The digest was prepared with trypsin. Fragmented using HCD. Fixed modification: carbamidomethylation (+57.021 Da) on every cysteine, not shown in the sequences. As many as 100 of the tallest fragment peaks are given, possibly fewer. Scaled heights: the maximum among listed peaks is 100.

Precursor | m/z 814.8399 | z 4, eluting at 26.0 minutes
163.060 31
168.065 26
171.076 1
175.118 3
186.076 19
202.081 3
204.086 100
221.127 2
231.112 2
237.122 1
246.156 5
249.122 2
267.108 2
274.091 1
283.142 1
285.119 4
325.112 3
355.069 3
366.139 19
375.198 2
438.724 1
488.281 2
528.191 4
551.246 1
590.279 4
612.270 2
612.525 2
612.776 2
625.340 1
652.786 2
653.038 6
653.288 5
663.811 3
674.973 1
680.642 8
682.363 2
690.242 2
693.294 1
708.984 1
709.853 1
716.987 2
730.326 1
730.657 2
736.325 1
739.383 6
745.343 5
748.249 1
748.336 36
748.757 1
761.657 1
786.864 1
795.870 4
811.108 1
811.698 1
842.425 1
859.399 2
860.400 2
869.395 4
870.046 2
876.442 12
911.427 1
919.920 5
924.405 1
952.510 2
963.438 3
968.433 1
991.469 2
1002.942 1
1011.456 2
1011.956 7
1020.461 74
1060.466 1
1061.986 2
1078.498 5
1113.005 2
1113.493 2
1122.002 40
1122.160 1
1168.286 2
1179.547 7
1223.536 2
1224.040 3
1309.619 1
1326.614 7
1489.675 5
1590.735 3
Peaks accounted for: 168.065 [ox HexNAc-2H2O], 175.118 [y1], 186.076 [ox HexNAc-H2O], 202.081 [b2], 204.086 [ox HexNAc], 221.127 [int TF-CO], 231.112 [int TF-H2O], 246.156 [y2], 249.122 [int TF], 285.119 [b3-H2O], 366.139 [ox HexHexNAc], 375.198 [y3], 438.724 [y8++], 488.281 [y4], 528.191 [ox Hex2HexNAc], 551.246 [b5], 590.279 [y11++], 612.270 [Y2++++], 612.525 [Y2++++ isotope], 612.776 [Y2++++ 2nd isotope], 625.340 [y5], 652.786 [Y3++++], 663.811 [y12++], 680.642 [Y0+++], 682.363 [y6], 693.294 [Y4++++], 739.383 [y7], 745.343 [y13++], 748.336 [Y1+++], 786.864 [y14-H2O++], 795.870 [y14++], 860.400 [y15-H2O++], 869.395 [y15++], 870.046 [Y3+++], 876.442 [y8], 919.920 [y16++], 924.405 [b17-H2O++], 963.438 [y17++], 991.469 [y9], 1020.461 [Y0++], 1078.498 [y10], 1122.002 [Y1++], 1179.547 [y11], 1223.536 [Y2++], 1224.040 [Y2++ isotope], 1326.614 [y12], 1489.675 [y13], 1590.735 [y14]
Possible identities:
- N(+1216.42)STFTYFTSDHGGHLEAR: 90%
Monoisotopic mass: 3255.3362 Da
Error: -1.7 ppm
Share of listed intensity explained: 81%
Cleavages seen: 17 of 17
Observed mass: 3255.330 Da